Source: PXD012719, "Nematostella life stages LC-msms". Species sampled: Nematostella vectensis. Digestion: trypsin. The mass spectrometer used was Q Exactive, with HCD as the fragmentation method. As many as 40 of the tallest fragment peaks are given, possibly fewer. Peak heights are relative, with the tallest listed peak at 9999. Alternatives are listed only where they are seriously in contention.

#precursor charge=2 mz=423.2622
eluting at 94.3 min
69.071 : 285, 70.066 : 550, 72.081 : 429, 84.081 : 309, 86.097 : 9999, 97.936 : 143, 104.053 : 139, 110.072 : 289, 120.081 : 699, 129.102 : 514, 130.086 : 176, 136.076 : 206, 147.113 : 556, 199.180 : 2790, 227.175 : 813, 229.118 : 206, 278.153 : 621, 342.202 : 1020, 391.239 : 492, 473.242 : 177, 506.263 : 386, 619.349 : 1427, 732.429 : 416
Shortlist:
1. ILLDLMK, confident, 99%
Explained intensity: 89%
Cleavages seen: 6 of 6
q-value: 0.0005
Protein: Uncharacterized protein (NEMVEDRAFT_v1g240931, A7RV96)
Observed mass: 844.510 Da
Residues whose order the peaks leave open: none
Peak assignments:
- y1, 147.113
- y2, 278.153
- y3, 391.239
- y4, 506.263
- y5, 619.349
- y6, 732.429
- b2, 227.175
- y1-H2O, 129.102
- y1-NH3, 130.086
- a2, 199.180
- internal LD, 229.118
- internal LLD, 342.202
- internal LDLM, 473.242
- K-NH3 immonium, 84.081
- L/I immonium, 86.097
- M immonium, 104.053